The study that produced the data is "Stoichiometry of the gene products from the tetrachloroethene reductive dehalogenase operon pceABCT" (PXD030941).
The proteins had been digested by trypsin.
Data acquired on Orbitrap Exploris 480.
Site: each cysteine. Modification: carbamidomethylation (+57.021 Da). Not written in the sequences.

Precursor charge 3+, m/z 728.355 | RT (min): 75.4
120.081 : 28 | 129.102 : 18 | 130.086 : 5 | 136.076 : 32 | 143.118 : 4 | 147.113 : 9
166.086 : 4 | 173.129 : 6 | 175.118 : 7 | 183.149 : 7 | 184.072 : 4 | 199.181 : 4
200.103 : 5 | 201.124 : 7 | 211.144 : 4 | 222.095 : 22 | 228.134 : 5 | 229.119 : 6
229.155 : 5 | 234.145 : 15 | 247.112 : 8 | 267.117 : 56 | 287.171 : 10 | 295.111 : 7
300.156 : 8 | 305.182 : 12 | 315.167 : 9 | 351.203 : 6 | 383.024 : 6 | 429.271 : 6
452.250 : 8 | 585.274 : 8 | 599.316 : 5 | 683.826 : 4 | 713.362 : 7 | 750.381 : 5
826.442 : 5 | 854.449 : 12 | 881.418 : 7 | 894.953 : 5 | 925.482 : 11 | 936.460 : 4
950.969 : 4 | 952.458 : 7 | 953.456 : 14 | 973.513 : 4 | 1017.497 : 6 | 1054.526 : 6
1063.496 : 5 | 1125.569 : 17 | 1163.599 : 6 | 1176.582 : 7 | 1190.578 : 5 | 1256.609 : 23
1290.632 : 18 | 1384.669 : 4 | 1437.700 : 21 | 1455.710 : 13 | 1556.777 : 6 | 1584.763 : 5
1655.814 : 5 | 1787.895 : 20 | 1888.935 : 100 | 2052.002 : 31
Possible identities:
1. MYTGNQLRDMFLNFFASK - high, 99%
Chemical formula: C99H147N25O27S2
Intensity explained: 53%
Observed mass: 2182.043 Da
Order not shown by the fragments: G4-M10
Ions assigned: 147.113 y1 +K | 234.145 y2 +S | 305.182 y3 +A | 452.250 y4 +F | 599.316 y5 +F | 713.362 y6 +N | 826.442 y7 +L | 973.513 y8 +F | 1787.895 y15 | 1888.935 y16 +T | 2052.002 y17 +Y | 295.111 b2 +MY | 129.102 y1-18 | 130.086 y1-17 | 287.171 y3-18 | 936.460 y16-17(2+) | 1017.497 y17-18(2+) | 267.117 a2 | 228.134 int LN | 120.081 imm F | 136.076 imm Y